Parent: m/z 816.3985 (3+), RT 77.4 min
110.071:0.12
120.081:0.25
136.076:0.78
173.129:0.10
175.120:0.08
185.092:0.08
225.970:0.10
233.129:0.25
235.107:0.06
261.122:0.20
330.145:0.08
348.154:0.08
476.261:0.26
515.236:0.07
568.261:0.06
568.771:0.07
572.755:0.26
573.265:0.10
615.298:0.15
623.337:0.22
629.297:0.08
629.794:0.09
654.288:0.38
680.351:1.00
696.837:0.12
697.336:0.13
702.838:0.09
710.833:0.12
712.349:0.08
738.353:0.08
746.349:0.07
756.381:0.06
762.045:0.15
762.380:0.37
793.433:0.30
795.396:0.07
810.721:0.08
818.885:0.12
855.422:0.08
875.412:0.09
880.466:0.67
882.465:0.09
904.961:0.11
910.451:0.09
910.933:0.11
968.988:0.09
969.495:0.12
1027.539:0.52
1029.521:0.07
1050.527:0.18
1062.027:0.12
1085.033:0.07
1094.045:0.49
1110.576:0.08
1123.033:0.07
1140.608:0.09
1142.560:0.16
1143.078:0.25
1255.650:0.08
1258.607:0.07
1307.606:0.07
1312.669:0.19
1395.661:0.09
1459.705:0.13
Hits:
1. YPSYVQHIM[+15.9949]GDIFSLGFGPFR (0.99)
Mods: oxidation on M9 | Calculated monoisotopic mass: 2446.1780 Da | Mass error: -1.8 ppm | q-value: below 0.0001 | Measured neutral mass: 2446.174 Da | Stretches of unproven order: V5-Q6, G18-F20
Interpreted peaks: 110.071 [immonium H], 120.081 [immonium F], 136.076 [immonium Y], 175.120 [y1], 185.092 [PS internal], 233.129 [a2], 235.107 [FS internal], 261.122 [b2], 330.145 [b3-18], 348.154 [b3], 476.261 [y4], 568.261 [b9^2], 623.337 [y5], 654.288 [b11^2], 680.351 [y6], 710.833 [b12^2], 738.353 [b6], 762.045 [y20^3], 762.380 [y20^3 iso1], 793.433 [y7], 810.721 [parent-17^3], 818.885 [b14-18^2], 855.422 [y15^2], 875.412 [b7], 880.466 [y8], 910.451 [y16-18^2], 910.933 [y16-17^2], 968.988 [y17^2], 969.495 [y17^2 iso1], 1027.539 [y9], 1050.527 [y18^2], 1085.033 [y19-18^2], 1094.045 [y19^2], 1140.608 [y10], 1142.560 [y20^2], 1255.650 [y11], 1312.669 [y12], 1459.705 [y13]

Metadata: The sample material stems from Scophthalmus maximus. Experimental condition: material: liver lipid droplets; time: 48 hours post-injection; treatment: PBS injection (control). Cleaved with trypsin. Setup: Q Exactive HF, HCD.